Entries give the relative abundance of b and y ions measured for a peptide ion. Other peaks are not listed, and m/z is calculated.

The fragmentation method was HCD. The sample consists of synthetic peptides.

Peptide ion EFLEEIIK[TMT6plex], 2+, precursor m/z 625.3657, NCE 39
277.118 / 42 b2+
376.276 / 85 y1+
390.202 / 9 b3+
489.360 / 100 y2+
519.245 / 5 b4+
602.444 / 46 y3+
648.288 / 3 b5+
731.486 / 38 y4+
860.529 / 27 y5+
973.613 / 5 y6+

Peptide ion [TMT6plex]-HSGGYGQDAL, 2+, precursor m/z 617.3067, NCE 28
132.102 / 2 y1+
203.139 / 4 y2+
318.166 / 2 y3+
366.187 / 2 b5++
367.229 / 3 b1+
394.698 / 3 b6++
454.261 / 2 b2+
458.727 / 12 b7++
511.283 / 2 b3+
516.241 / 100 b8++
551.759 / 35 b9++
568.304 / 5 b4+
731.367 / 9 b5+
788.389 / 5 b6+
916.447 / 6 b7+
1031.474 / 3 b8+
1102.511 / 2 b9+

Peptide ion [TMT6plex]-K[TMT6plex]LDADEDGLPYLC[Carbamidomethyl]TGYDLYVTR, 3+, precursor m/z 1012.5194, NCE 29
175.119 / 8 y1+
276.167 / 5 y2+
350.760 / 2 b2++
375.235 / 3 y3+
408.273 / 26 b3++
501.305 / 29 b5++
538.298 / 4 y4+
565.827 / 6 b6++
587.428 / 4 b1+
623.340 / 46 b7++
651.382 / 29 y5+
651.851 / 100 b8++
700.512 / 3 b2+
708.393 / 95 b9++
756.919 / 12 b10++
766.409 / 6 y6+
810.890 / 22 y13++
815.539 / 6 b3+
838.451 / 16 b11++
894.993 / 6 b12++
929.473 / 8 y7+
986.494 / 25 y8+
1001.603 / 8 b5+
1087.542 / 28 y9+
1130.646 / 3 b6+
1245.673 / 12 b7+
1247.573 / 49 y10+
1302.694 / 23 b8+
1360.657 / 33 y11+
1415.778 / 44 b9+
1523.720 / 14 y12+
1620.773 / 62 y13+
1790.878 / 7 y15+

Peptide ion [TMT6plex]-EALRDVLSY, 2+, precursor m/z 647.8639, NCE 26
182.081 / 18 y1+
269.113 / 45 y2+
350.221 / 13 b4++
382.197 / 5 y3+
407.735 / 100 b5++
430.250 / 9 b2+
457.269 / 19 b6++
513.811 / 55 b7++
543.334 / 23 b3+
557.327 / 78 b8++
752.394 / 5 y6+
865.478 / 7 y7+
913.530 / 4 b6+
936.515 / 23 y8+
1113.646 / 4 b8+

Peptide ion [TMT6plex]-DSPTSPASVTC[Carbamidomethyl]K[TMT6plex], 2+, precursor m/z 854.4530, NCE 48
345.197 / 100 b1+
376.276 / 12 y1+
432.229 / 35 b2+
529.282 / 5 b3+
536.306 / 8 y2+
630.330 / 11 b4+
637.354 / 7 y3+
717.362 / 9 b5+
814.414 / 1 b6+
823.455 / 2 y5+
885.452 / 2 b7+
894.492 / 1 y6+

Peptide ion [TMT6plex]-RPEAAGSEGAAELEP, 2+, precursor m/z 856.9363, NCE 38
116.071 / 30 y1+
245.113 / 1 y2+
386.271 / 14 b1+
449.751 / 4 b7++
514.272 / 19 b8++
542.783 / 46 b9++
578.301 / 75 b10++
612.367 / 6 b3+
613.820 / 66 b11++
678.341 / 100 b12++
683.404 / 2 b4+
734.883 / 16 b13++
754.441 / 2 b5+
799.405 / 10 b14++
811.462 / 2 b6+
898.494 / 2 b7+
1027.537 / 5 b8+
1084.558 / 6 b9+
1155.596 / 7 b10+
1226.633 / 7 b11+
1355.675 / 16 b12+
1468.759 / 2 b13+

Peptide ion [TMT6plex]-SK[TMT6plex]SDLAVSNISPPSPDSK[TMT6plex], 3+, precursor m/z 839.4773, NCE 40
317.202 / 4 b1+
337.734 / 1 b2++
338.197 / 31 y4++
376.276 / 35 y1+
381.250 / 2 b3++
381.713 / 5 y5++
430.240 / 8 y6++
438.763 / 100 b4++
463.308 / 97 y2+
478.766 / 47 y7++
495.305 / 35 b5++
530.824 / 80 b6++
578.335 / 18 y3+
580.358 / 42 b7++
623.874 / 33 b8++
675.387 / 81 y4+
680.895 / 43 b9++
737.438 / 5 b10++
761.492 / 3 b3+
762.419 / 31 y5+
780.953 / 2 b11++
829.480 / 2 b12++
859.472 / 56 y6+
876.519 / 41 b4+
956.525 / 49 y7+
989.603 / 17 b5+
1043.557 / 12 y8+
1060.640 / 27 b6+
1159.709 / 12 b7+
1246.741 / 6 b8+
1360.784 / 14 b9+
1473.868 / 2 b10+

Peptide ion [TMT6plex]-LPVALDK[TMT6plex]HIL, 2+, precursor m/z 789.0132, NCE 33
343.254 / 100 b1+
382.245 / 4 y3+
440.307 / 2 b2+
519.829 / 2 y7++
539.375 / 6 b3+
598.394 / 7 b7++
610.413 / 5 b4+
617.890 / 24 y9++
666.924 / 36 b8++
723.466 / 38 b9++
739.503 / 25 y4+
838.524 / 17 b6+
854.530 / 5 y5+
967.614 / 4 y6+
1038.651 / 7 y7+
1137.719 / 1 y8+
1195.781 / 1 b7+
1234.772 / 50 y9+

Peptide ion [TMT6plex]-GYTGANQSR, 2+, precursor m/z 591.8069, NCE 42
175.119 / 100 y1+
262.151 / 12 y2+
287.192 / 24 b1+
450.255 / 16 b2+
551.303 / 21 b3+
608.324 / 38 b4+
632.311 / 20 y6+
679.361 / 50 b5+
733.359 / 15 y7+
793.404 / 31 b6+
896.422 / 9 y8+
921.463 / 11 b7+
1008.495 / 11 b8+

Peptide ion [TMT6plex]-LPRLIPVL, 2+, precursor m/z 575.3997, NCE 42
132.102 / 8 y1+
231.170 / 24 y2+
328.223 / 52 y3+
343.254 / 100 b1+
355.250 / 40 b4++
355.750 / 13 y6++
411.792 / 51 b5++
460.318 / 73 b6++
509.852 / 25 b7++
554.391 / 11 y5+
596.408 / 14 b3+
709.492 / 16 b4+
710.492 / 6 y6+
807.545 / 65 y7+
822.576 / 19 b5+
919.629 / 2 b6+
1018.697 / 3 b7+

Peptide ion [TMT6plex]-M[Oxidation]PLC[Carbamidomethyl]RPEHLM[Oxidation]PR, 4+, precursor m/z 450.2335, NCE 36
136.589 / 2 y2++
175.119 / 44 y1+
210.107 / 1 y3++
266.649 / 9 y4++
272.172 / 100 y2+
335.179 / 7 y5++
377.206 / 71 b1+
399.700 / 1 y6++
419.207 / 38 y3+
422.881 / 9 b8+++
448.226 / 7 y7++
452.241 / 6 b5++
474.576 / 11 y11+++
500.767 / 2 b6++
526.277 / 4 y8++
532.291 / 33 y4+
565.288 / 73 b7++
587.342 / 6 b3+
606.292 / 19 y9++
633.818 / 37 b8++
662.834 / 6 y10++
669.350 / 6 y5+
690.360 / 2 b9++
711.361 / 9 y11++
798.393 / 1 y6+
895.445 / 7 y7+

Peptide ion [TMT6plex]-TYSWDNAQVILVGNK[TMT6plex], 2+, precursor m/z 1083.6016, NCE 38
331.218 / 54 b1+
376.276 / 42 y1+
490.319 / 24 y2+
494.281 / 38 b2+
547.340 / 100 y3+
581.313 / 46 b3+
646.409 / 54 y4+
759.493 / 50 y5+
767.393 / 13 b4+
872.577 / 31 y6+
882.419 / 64 b5+
971.645 / 14 y7+
996.462 / 30 b6+
1067.500 / 24 b7+
1099.704 / 7 y8+
1170.741 / 4 y9+
1195.558 / 45 b8+
1284.784 / 7 y10+
1294.627 / 27 b9+
1399.811 / 3 y11+
1407.711 / 13 b10+
1520.795 / 4 b11+

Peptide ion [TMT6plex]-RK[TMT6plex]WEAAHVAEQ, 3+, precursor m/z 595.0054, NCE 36
147.076 / 21 y1+
276.119 / 3 y2+
347.156 / 1 y3+
529.829 / 5 b4++
565.348 / 6 b5++
600.866 / 35 b6++
669.396 / 100 b7++
718.930 / 17 b8++
754.449 / 14 b9++
818.970 / 9 b10++
1200.725 / 3 b6+

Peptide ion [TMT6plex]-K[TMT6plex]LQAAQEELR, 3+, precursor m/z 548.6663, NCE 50
175.119 / 100 y1+
288.203 / 60 y2+
294.218 / 27 b1++
350.760 / 21 b2++
414.789 / 69 b3++
417.246 / 13 y3+
450.308 / 41 b4++
485.826 / 27 b5++
546.288 / 5 y4+
549.855 / 13 b6++
587.428 / 15 b1+
614.377 / 2 b7++
674.347 / 4 y5+
700.512 / 4 b2+
745.384 / 6 y6+
828.571 / 7 b3+
899.608 / 6 b4+
944.480 / 5 y8+
970.645 / 4 b5+
1057.564 / 7 y9+